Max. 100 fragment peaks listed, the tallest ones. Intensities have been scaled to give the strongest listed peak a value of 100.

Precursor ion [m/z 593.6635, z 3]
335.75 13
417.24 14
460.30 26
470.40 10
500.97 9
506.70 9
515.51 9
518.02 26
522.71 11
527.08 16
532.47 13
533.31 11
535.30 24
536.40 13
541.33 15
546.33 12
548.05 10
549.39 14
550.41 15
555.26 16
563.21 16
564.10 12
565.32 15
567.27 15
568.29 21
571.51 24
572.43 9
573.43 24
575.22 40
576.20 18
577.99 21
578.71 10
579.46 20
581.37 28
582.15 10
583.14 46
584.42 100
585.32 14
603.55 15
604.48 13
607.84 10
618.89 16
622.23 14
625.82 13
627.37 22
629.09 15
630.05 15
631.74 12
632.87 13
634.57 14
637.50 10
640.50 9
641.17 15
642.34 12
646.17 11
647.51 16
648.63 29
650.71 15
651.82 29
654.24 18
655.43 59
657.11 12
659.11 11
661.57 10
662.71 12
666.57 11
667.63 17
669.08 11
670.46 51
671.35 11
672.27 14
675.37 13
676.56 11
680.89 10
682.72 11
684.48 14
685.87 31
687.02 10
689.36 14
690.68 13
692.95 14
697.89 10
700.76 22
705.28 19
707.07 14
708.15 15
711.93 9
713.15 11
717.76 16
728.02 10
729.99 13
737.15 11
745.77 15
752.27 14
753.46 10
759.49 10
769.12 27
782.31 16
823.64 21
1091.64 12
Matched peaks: y4+ 460.30 | y5+ +L 573.43 | y6+ +P 670.46 | y12++ 655.43 | y13++ +I 711.93 | y14++ +N 769.12 | b4+ 470.40 | b14++ 759.49 | b5-H2O+ 581.37 | y6+ isotope 671.35
Suggested sequence: ELNIETRGPVPLPTSR
Reliability: very strong, 99%
Modifications: none | Precursor mass error: +0.0 ppm | From protein: Small ribosomal subunit protein uS10 (rpsJ, Q4AAD9) | Observed mass: 1777.969 Da

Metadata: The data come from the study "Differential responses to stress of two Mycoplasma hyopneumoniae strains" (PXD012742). Species in the dataset: Mesomycoplasma hyopneumoniae J and Mesomycoplasma hyopneumoniae 7448. Sample conditions: strain: 7448; treatment: control (no stress). Enzymatic digestion was performed using trypsin. MS2 spectra: CID, acquired on LTQ Orbitrap Elite. Fragments were measured at unit resolution, so match them within 0.5 m/z.